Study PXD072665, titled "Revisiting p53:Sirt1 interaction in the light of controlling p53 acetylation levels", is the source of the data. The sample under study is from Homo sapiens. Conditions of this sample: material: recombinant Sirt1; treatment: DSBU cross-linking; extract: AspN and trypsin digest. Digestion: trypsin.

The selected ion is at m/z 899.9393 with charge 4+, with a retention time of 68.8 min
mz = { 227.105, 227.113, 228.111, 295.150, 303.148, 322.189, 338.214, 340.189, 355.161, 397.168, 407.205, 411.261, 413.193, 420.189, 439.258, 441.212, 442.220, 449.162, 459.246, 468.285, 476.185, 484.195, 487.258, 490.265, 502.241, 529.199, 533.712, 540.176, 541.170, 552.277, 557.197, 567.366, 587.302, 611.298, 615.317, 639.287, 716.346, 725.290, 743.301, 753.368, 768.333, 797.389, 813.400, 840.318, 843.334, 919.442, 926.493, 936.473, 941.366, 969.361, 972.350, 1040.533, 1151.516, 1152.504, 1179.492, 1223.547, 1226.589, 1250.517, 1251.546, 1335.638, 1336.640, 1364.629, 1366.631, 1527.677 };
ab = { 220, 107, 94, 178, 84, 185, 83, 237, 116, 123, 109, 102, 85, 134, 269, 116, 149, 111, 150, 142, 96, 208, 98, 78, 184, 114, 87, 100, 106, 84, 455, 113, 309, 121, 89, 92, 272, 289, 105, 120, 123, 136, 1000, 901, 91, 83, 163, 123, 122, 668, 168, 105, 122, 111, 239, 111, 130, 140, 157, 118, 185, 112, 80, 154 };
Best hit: C[+39.9949]PRC[+57.0215]PADEPLAIM[+15.9949]KPEIVFFGENLPEQFHR (confidence 0.70)
Measured neutral mass: 3595.728 Da
Assigned peaks: 813.400 [y6] | 840.318 [b7] | 969.361 [b8] | 557.197 [b4] | 587.302 [y4] | 725.290 [b6] | 716.346 [y5] | 439.258 [internal-PEIV] | 1179.492 [b10] | 340.189 [internal-EPL] | 227.105 [internal-EP] | 295.150 [y2-NH3] | 926.493 [y7] | 459.246 [y3] | 442.220 [y3-NH3] | 468.285 [internal-KPEI] | 1250.517 [b11] | 1226.589 [y10] | 397.168 [b3] | 941.366 [a8] | 355.161 [internal-PEQ] | 529.199 [a4] | 407.205 [y6(2+)] | 1040.533 [y8] | 540.176 [b4-NH3] | 476.185 [b8-H2O(2+)] | 639.287 [internal-PEQFH] | 533.712 [b9(2+)] | 413.193 [internal-QFH]